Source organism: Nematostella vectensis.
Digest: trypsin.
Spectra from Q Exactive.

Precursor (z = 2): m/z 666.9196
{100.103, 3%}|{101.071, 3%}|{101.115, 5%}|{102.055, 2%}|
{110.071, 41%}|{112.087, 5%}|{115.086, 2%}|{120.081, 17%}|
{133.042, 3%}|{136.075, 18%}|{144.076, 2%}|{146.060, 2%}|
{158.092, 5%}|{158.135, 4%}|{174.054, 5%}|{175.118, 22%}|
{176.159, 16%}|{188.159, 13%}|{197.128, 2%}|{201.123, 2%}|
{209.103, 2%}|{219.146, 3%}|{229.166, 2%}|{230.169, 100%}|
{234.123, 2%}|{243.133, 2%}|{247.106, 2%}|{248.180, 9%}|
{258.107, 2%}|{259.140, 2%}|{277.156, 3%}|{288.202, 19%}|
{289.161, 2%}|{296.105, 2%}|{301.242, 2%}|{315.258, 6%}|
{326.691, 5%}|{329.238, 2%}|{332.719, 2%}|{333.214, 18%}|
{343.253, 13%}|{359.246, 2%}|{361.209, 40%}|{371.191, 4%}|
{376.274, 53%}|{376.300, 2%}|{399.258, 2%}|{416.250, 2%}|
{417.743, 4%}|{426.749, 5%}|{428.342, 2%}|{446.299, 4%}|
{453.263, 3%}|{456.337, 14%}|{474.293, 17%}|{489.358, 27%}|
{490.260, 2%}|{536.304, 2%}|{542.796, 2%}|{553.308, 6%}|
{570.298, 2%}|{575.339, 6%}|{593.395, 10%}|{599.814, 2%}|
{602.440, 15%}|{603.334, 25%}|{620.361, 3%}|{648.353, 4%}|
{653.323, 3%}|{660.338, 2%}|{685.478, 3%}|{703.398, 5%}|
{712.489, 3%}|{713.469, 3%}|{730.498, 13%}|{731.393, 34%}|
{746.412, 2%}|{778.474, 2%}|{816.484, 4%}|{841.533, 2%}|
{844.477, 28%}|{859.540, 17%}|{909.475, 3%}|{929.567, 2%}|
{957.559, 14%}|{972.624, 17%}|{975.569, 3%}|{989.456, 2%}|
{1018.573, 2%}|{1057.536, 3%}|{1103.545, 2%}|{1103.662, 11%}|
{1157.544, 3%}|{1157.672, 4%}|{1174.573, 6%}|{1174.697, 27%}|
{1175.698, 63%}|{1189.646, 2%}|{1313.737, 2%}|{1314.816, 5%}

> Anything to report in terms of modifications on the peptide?
Yes. Present: a TMT 6/10/11-plex tag on the N-terminus and a TMT 6/10/11-plex tag on K7.

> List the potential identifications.
[+229.1629]-MLEQIIK[+229.1629], 0.99

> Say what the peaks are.
376.274 y1 | 489.358 y2 | 602.440 y3 | 730.498 y4 | 859.540 y5 | 972.624 y6 | 361.209 b1 | 474.293 b2 | 603.334 b3 | 731.393 b4 | 844.477 b5 | 957.559 b6 | 359.246 y1-NH3 | 712.489 y4-H2O | 713.469 y4-NH3 | 841.533 y5-H2O | 333.214 a1 | 446.299 a2 | 575.339 a3 | 703.398 a4 | 816.484 a5 | 929.567 a6 | 371.191 internal LEQ | 101.071 imm(Q) | 102.055 imm(E) | 230.169 tag ion

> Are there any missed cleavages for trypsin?
None present.